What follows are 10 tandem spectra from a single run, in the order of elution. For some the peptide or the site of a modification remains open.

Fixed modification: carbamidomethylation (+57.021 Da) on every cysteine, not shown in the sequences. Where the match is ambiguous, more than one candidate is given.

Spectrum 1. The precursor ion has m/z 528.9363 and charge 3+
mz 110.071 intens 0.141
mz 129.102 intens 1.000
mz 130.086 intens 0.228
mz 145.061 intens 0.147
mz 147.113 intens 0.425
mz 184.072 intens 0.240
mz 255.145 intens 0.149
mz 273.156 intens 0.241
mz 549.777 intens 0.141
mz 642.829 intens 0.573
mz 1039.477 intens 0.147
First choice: GSGVSVHRADCVNVK [probable]
Ion assignments:
110.071,imm H
129.102,y1-18
130.086,y1-17
145.061,b2
147.113,y1
184.072,b3-18
549.777,y9^2+
642.829,y11^2+

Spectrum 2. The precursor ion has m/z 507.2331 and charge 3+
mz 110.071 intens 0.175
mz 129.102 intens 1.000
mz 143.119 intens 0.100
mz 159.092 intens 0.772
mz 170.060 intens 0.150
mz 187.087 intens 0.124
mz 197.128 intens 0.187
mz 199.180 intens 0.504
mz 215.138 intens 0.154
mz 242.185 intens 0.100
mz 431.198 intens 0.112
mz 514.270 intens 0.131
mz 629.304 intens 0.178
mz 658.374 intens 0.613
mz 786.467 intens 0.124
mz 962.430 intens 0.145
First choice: ELWETTMDHTTR [probable]
Ion assignments:
110.071,imm H
159.092,imm W
215.138,a2
431.198,y7^2+
514.270,y4
629.304,y5
962.430,y8

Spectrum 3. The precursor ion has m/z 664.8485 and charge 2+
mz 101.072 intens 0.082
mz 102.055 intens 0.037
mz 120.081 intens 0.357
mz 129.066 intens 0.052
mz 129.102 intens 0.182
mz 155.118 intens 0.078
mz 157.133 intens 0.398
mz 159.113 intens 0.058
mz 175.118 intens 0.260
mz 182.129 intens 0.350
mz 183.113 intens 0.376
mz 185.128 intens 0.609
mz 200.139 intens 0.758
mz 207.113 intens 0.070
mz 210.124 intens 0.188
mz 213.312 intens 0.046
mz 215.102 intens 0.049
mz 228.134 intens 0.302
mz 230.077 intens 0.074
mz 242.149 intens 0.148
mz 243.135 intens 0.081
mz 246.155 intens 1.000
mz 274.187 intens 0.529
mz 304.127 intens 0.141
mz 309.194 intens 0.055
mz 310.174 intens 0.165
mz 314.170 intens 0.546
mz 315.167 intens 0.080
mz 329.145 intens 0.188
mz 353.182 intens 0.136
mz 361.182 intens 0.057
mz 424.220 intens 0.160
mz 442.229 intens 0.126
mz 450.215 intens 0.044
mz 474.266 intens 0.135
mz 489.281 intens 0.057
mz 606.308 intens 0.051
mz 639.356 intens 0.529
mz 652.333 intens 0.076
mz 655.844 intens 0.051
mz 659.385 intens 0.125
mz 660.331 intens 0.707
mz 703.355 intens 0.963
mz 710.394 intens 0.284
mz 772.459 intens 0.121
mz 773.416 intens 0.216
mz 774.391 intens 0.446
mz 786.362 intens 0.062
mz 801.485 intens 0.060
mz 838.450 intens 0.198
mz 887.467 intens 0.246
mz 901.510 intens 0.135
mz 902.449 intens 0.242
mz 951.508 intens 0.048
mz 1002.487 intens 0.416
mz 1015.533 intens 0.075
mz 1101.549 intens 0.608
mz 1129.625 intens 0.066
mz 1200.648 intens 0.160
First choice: QVVDNLGEIDAR [probable]
Ion assignments:
101.072,a1
102.055,imm E
175.118,y1
200.139,a2
210.124,b2-18
215.102,int. VD
228.134,b2
230.077,int. DN
243.135,int. EI
246.155,y2
309.194,b3-18
310.174,b3-17
329.145,int. VDN
361.182,y3
424.220,b4-18
442.229,b4
474.266,y4
652.333,b6-17
655.844,parent-18^2+
660.331,y6
773.416,y7
1002.487,y9
1101.549,y10
Further peaks fit a co-eluting peptide: ALELQAPGVM(ox)QR (2+, m/z 664.85): b2 185.128, b3 314.170, y3 450.215, y6 703.355, y7 774.391, y8 902.449, y9 1015.533

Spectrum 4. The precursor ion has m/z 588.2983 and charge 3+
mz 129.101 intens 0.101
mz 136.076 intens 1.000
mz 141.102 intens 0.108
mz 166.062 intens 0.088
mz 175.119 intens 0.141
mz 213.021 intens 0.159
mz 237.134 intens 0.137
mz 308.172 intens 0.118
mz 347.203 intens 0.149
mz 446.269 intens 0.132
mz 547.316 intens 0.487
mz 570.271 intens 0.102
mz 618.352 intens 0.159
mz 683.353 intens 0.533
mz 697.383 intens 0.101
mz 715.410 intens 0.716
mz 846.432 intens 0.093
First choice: VHAFDLYSDPATVATR [confident]
Ion assignments:
136.076,imm Y
175.119,y1
237.134,b2
308.172,b3
347.203,y3
446.269,y4
547.316,y5
570.271,b5
618.352,y6
683.353,b6
715.410,y7

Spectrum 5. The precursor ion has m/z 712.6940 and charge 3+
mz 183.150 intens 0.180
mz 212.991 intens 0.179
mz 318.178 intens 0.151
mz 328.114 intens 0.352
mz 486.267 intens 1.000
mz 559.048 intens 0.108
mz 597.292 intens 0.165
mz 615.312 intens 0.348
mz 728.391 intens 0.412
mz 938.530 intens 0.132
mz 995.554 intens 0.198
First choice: VGLPDDPATQM(ox)GPIIEPANGK [probable]
Ion assignments:
318.178,y3
328.114,int. PDD
486.267,y5
597.292,b6
615.312,y6
728.391,y7
938.530,y9
995.554,y10

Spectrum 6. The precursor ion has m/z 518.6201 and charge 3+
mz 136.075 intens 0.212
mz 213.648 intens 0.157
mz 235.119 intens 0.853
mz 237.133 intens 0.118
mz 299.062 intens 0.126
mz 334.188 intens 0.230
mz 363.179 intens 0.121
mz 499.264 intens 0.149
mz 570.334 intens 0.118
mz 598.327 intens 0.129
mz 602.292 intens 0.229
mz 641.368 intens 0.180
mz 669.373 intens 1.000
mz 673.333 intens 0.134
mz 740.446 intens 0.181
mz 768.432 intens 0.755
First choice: NLRDVAVLAPHVYS [probable]
Ion assignments:
136.075,imm Y
235.119,int. PH
237.133,int. HV
334.188,int. PHV
499.264,b4
570.334,a5
598.327,b5
602.292,y5
669.373,b6
673.333,y6
740.446,a7
768.432,b7

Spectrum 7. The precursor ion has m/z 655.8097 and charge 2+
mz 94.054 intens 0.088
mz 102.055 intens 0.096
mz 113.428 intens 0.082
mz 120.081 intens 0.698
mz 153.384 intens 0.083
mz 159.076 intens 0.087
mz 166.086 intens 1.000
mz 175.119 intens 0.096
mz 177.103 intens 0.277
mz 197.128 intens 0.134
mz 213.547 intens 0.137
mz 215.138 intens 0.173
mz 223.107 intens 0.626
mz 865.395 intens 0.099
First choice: GTLSSPSDLTEGF [probable]
Ion assignments:
102.055,imm E
120.081,imm F
159.076,b2
166.086,y1
197.128,int. TL-18
215.138,int. TL
223.107,y2
865.395,y8

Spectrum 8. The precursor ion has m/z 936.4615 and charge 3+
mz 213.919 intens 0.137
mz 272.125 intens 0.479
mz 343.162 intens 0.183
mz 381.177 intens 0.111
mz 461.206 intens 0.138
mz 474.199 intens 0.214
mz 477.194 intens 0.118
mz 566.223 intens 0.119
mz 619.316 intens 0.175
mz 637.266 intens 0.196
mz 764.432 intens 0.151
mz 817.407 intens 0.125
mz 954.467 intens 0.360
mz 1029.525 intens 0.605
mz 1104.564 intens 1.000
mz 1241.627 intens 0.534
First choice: AAEAMYIPYSEGLGIHPQDSLFLER [probable]
Ion assignments:
272.125,b3
343.162,b4
474.199,b5
637.266,b6
764.432,y6
1029.525,y18^2+
1104.564,y9
1241.627,y10

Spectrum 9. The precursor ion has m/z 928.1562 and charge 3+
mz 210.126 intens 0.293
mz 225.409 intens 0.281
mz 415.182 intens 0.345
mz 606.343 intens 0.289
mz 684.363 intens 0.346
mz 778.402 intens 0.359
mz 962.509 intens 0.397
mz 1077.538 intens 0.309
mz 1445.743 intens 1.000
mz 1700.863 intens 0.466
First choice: AVEDVGLVWIGPTPASIDALGDKMTAR [probable]
Ion assignments:
415.182,b4
606.343,y5
684.363,b7
778.402,y7
962.509,y9
1077.538,y10
1445.743,y14
1700.863,y17

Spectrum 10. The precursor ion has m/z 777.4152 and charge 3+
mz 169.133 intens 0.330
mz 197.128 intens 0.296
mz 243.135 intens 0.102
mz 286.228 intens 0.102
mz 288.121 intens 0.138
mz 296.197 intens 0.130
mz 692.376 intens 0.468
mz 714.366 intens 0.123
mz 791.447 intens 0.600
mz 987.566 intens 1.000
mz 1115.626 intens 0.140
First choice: ASAELLELAESTGAPVVTTLMAR [possible]
Ion assignments:
169.133,int. PV-28
197.128,int. PV
243.135,int. EL
288.121,int. SAE
296.197,int. PVV
692.376,y6
714.366,b7
791.447,y7
987.566,y9
1115.626,y11

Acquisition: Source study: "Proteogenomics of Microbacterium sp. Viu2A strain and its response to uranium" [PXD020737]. Taxon: Microbacterium sp. Shotgun proteomics of the bacterium Microbacterium sp. Viu2A exposed to 10 µM uranyl nitrate versus an unexposed control. Cells were sampled 30 min, 4 h and 24 h after exposure, and proteins were identified against a database derived from the strain's complete genome. enzyme=trypsin. Data were collected on Q Exactive HF.